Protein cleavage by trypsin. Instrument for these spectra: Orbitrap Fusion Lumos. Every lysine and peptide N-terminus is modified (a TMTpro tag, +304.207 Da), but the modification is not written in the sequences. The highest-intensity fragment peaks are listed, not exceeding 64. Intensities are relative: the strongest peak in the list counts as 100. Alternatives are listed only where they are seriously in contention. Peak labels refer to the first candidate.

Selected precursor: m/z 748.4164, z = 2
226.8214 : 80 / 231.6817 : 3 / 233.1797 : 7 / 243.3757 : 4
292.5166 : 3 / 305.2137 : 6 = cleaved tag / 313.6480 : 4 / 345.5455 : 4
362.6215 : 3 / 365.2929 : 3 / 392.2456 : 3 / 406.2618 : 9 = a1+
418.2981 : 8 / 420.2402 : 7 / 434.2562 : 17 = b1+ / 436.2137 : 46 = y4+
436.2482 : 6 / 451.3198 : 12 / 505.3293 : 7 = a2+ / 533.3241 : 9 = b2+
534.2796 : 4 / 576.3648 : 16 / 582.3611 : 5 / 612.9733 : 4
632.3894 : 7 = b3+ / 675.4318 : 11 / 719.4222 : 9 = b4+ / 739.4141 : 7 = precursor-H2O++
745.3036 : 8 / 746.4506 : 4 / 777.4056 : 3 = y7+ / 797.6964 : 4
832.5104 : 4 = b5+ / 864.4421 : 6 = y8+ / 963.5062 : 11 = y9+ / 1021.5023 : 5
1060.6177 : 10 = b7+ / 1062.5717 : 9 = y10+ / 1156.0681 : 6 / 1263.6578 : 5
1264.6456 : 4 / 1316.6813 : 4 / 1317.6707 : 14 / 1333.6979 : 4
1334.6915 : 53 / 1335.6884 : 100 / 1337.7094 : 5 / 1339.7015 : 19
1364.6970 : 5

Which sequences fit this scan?
- EVVSILDSSSR - almost certain